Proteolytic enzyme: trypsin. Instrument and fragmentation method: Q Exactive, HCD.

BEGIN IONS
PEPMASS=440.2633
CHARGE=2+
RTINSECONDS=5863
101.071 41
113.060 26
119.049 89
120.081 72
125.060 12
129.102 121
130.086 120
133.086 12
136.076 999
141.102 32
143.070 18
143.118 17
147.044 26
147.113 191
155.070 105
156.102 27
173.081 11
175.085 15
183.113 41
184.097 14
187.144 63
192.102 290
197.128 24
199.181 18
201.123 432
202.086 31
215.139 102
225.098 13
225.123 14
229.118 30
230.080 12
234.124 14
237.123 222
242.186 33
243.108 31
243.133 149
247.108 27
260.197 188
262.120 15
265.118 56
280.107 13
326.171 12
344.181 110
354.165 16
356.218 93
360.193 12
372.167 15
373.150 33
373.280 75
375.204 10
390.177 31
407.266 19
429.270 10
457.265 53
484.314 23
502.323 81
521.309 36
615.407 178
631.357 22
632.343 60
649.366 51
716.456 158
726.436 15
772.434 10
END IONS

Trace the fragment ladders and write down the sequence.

The precursor ion (m/z 440.2633, charge 2+) has a neutral mass of 878.512 Da.

y series, read from the C-terminus, beginning at water plus a proton (19.018):
y1 147.113: +128.095 = K
y2 260.197: +113.084 = L/I
y3 373.280: +113.083 = L/I
y4 502.323: +129.043 = E
y5 615.407: +113.084 = L/I
y6 716.456: +101.049 = T
Taking the last y ion from MH+ leaves 163.06 = Y

Match = YTIEILK, mass (calc.) = 878.511 Da. Note that the steps do not separate L from I.

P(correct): 99%
Labelled peaks: 136.076 [immonium Y], 237.123 [a2], 147.113 [y1], 260.197 [y2], 615.407 [y5], 716.456 [y6], 243.133 [int IE], 129.102 [y1-18], 130.086 [y1-17], 344.181 [int TIE], 215.139 [int TI], 356.218 [int IEI], 502.323 [y4], 373.280 [y3], 187.144 [int TI-28], 265.118 [b2], 457.265 [int TIEI], 242.186 [y2-18], 247.108 [b2-18], 197.128 [int TI-18], 484.314 [y4-18], 225.123 [int IE-18], 326.171 [int TIE-18], 360.193 [b3-18]